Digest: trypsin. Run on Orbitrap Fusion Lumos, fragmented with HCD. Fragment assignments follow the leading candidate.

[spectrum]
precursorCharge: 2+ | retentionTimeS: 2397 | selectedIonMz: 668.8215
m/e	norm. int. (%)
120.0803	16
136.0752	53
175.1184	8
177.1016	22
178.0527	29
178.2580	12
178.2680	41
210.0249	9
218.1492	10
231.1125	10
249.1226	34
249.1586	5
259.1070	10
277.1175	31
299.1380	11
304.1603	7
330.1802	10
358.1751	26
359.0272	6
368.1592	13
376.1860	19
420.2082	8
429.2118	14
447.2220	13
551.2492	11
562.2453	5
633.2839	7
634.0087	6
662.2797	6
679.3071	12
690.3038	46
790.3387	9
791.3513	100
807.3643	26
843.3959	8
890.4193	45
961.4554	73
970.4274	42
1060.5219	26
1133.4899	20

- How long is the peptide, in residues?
  The peptide has 12 residues.

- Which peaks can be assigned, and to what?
  120.0803,imm F
175.1184,y1+
249.1226,a2+
259.1070,b2-H2O+
277.1175,b2+
304.1603,y2+
358.1751,b3-H2O+
376.1860,b3+
429.2118,b4-H2O+
447.2220,b4+
562.2453,y4+
633.2839,y5+
690.3038,y6+
791.3513,y7+
890.4193,y8+
961.4554,y9+
1060.5219,y10+

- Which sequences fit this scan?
  EFVAVTGAEEER
Certainty: 0.99
Looks chimeric with: GFYYQQMSDAK (2+, m/z 669.29): y2+ 218.1492, b3+ 368.1592, y4+ 420.2082, y5+ 551.2492, y6+ 679.3071, y7+ 807.3643, y8+ 970.4274, y9+ 1133.4899